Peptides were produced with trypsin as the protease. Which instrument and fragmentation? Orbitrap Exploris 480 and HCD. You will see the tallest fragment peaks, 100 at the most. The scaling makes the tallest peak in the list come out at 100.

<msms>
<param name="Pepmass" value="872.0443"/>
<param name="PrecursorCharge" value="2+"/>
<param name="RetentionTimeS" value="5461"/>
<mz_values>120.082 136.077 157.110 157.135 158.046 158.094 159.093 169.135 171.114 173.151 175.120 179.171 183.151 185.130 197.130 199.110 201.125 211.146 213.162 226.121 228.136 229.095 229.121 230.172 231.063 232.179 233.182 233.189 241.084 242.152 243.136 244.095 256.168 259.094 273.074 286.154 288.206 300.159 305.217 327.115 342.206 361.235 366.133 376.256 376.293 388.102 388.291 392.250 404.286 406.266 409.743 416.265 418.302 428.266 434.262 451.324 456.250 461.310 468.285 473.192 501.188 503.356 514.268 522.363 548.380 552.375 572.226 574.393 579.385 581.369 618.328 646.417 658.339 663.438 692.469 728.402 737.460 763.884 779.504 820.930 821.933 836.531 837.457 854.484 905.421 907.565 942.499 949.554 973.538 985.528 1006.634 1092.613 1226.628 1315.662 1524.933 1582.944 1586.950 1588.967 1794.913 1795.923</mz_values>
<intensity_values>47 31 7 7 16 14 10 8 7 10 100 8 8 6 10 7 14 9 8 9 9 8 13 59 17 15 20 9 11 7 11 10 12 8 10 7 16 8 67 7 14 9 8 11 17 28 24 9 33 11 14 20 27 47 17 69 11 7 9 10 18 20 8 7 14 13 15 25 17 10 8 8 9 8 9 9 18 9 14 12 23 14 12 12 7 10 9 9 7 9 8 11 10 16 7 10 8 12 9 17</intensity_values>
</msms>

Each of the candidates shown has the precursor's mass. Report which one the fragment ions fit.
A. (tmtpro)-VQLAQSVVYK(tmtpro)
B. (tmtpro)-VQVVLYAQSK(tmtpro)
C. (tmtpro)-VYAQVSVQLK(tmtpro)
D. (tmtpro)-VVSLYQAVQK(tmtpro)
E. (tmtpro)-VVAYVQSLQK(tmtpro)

The answer is E. Ion matches (b and y): 2 for A, 4 for B, 3 for C, 4 for D and 11 for E.

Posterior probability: 99%
Peak identities:
- y1, 451.324
- y2, 579.385
- y3, 692.469
- y4, 779.504
- y5, 907.565
- y6, 1006.634
- b1, 404.286
- b2, 503.356
- b3, 574.393
- b4, 737.460
- b5, 836.531
- a1, 376.293
- Y immonium, 136.077
- cleaved tag, 305.217